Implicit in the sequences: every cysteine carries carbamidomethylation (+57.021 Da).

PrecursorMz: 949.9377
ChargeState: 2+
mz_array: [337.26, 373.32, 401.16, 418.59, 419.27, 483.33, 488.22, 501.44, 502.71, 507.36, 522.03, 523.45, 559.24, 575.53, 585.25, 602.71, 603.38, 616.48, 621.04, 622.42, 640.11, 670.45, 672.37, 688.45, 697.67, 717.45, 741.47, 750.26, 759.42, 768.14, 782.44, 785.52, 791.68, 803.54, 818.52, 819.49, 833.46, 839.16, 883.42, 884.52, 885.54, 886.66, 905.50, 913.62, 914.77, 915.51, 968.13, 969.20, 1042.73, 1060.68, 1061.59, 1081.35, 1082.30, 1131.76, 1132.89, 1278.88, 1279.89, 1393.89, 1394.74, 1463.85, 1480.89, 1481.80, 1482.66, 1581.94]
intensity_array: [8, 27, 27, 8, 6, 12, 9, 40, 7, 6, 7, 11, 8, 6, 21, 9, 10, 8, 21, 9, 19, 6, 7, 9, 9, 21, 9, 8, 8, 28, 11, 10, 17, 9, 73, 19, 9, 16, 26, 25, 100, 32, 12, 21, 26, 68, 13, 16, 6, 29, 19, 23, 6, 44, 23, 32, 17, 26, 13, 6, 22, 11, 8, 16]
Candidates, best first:
* (+27.99)-GMTTSDFAEITTDKPEK | 0.90
Elemental formula: C80H127N19O32S
Theoretical neutral mass: 1897.8615 Da
Share of listed intensity explained: 50%
Bond coverage: 11 of 16
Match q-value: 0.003
Taxon: Bacillus subtilis
Stretches of unproven order: G1-T3, E9-I10, P15-K17
Fragment ions: 373.32 y3, 501.44 y4, 616.48 y5, 717.45 y6, 818.52 y7, 1060.68 y9, 1131.76 y10, 1278.88 y11, 640.11 y11++, 1393.89 y12, 697.67 y12++, 1480.89 y13, 1581.94 y14, 791.68 y14++, 419.27 b4, 483.33 y4-H2O, 913.62 y8-H2O, 1042.73 y9-H2O, 522.03 y9-H2O++, 1463.85 y13-NH3, 401.16 b4-H2O, 488.22 b5-H2O, 603.38 b6-H2O, 750.26 b7-H2O, 819.49 y7 isotope, 1061.59 y9 isotope, 1132.89 y10 isotope, 1279.89 y11 isotope, 1394.74 y12 isotope, 1481.80 y13 isotope

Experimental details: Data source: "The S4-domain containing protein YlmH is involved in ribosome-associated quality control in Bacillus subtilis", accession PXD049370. The sample is from Bacillus subtilis subsp. subtilis str. 168. Recorded for this sample: strain: 168; material: cells; medium: LB; extract: anti-FLAG affinity pull-down, in-gel tryptic digest. The protease used was trypsin. Measurements were performed with Q Exactive Plus as the instrument. Fragment m/z values are accurate only to about 0.5.